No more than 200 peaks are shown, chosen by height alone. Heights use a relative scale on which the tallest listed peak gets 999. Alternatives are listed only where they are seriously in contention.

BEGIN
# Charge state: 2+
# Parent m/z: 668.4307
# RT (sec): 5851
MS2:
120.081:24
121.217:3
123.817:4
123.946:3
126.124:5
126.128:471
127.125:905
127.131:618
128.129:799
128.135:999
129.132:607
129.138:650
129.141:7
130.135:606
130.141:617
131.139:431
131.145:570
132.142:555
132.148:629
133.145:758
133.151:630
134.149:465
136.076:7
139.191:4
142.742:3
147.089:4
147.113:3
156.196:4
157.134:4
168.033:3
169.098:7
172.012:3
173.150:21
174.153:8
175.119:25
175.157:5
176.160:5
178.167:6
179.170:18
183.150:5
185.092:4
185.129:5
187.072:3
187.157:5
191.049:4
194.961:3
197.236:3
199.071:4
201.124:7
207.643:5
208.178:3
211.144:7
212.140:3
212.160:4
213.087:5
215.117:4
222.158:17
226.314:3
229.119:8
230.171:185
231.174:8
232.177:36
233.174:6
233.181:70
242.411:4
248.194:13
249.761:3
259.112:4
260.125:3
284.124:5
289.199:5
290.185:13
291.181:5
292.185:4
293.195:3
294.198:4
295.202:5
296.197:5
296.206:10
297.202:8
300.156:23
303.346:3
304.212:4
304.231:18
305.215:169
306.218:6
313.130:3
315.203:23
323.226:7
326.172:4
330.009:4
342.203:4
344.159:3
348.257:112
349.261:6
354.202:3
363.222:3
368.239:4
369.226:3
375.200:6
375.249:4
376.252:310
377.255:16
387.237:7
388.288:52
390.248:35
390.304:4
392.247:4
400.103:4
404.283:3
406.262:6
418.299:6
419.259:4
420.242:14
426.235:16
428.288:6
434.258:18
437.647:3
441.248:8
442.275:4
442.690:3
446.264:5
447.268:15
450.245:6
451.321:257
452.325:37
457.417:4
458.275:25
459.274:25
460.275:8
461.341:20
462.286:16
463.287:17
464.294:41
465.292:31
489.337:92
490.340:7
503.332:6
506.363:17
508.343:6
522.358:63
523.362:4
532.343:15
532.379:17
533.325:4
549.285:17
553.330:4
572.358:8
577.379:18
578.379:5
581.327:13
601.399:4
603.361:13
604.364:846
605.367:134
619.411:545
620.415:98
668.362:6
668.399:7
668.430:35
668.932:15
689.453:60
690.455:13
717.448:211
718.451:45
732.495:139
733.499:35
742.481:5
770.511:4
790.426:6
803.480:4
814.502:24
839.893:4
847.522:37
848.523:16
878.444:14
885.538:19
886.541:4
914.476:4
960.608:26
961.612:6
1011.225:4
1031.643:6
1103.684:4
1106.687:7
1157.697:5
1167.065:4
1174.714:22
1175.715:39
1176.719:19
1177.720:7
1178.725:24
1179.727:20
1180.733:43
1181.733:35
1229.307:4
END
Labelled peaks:
451.32 → y1
522.36 → y2
619.41 → y3
732.50 → y4
847.52 → y5
960.61 → y6
376.25 → b1
489.34 → b2
604.36 → b3
717.45 → b4
814.50 → b5
885.54 → b6
601.40 → y3-H2O
348.26 → a1
461.34 → a2
689.45 → a4
668.43 → prec++
169.10 → PA internal
183.15 → LP-CO internal
201.12 → LD-CO internal
211.14 → LP internal
229.12 → LD internal
326.17 → DLP internal
342.20 → LDL internal
305.22 → whole tag
126.12 → reporter
126.13 → reporter
127.13 → reporter
127.13 → reporter
128.13 → reporter
128.14 → reporter
129.13 → reporter
129.14 → reporter
129.14 → reporter
130.14 → reporter
130.14 → reporter
131.14 → reporter
131.15 → reporter
132.14 → reporter
132.15 → reporter
133.15 → reporter
133.15 → reporter
134.15 → reporter
306.22 → whole tag isotope
349.26 → a1 isotope
377.26 → b1 isotope
452.33 → y1 isotope
490.34 → b2 isotope
523.36 → y2 isotope
605.37 → b3 isotope
620.42 → y3 isotope
668.93 → prec++ isotope
690.46 → a4 isotope
718.45 → b4 isotope
733.50 → y4 isotope
848.52 → y5 isotope
886.54 → b6 isotope
961.61 → y6 isotope
Call: [+304.2071]-ALDLPAK[+304.2071] [near certain]
Mods: a TMTpro tag on the N-terminus and a TMTpro tag on K7; Calculated mass: 1334.8419 Da; Precursor error: +3.7 ppm; Matched intensity: 90%; Bonds covered: 6 of 6; Neutral mass: 1334.847 Da; Residues whose order the peaks leave open: none

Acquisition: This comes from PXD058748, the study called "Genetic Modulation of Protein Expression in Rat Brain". The specimen is from Rattus norvegicus. The sample: material: whole brain. The peptides result from digestion with trypsin. Instrument = Orbitrap Fusion; fragmentation = HCD.